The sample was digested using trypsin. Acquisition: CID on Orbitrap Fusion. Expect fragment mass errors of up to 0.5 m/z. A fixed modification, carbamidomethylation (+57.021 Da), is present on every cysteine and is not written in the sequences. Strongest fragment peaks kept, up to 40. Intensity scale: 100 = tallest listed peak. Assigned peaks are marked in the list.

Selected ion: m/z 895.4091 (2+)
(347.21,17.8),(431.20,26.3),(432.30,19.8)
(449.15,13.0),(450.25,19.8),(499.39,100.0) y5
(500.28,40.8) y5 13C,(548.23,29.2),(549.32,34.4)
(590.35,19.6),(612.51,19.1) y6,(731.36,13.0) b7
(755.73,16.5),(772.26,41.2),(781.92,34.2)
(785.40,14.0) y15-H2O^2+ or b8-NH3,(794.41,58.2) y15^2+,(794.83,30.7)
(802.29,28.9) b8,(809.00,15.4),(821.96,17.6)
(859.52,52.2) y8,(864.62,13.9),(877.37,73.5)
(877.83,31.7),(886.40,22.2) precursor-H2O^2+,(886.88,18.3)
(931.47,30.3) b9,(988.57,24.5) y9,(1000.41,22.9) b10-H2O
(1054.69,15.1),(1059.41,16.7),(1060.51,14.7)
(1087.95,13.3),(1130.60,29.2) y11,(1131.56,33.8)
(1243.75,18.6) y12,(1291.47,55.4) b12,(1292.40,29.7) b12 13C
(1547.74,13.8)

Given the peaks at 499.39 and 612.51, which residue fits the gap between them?
The interval measures 113.12 and matches leucine or isoleucine (L/I), residue mass 113.08.

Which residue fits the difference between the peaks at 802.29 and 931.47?
The difference is 129.18, which corresponds to glutamate (E), residue mass 129.04.

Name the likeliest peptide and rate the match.
  DSPSCLAAESCLPLGGR - 99%

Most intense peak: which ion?
The m/z 499.39 peak is y5, meaning the last 5 residues (PLGGR), charge 1+.

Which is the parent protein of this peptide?
Nicastrin (AB1Y20_017963, A0AB34JPW6), residues 180 to 196.

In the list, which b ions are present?
b7, b8, b9 and b12.

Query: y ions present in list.
y5, y6, y8, y9, y11, y12 and y15.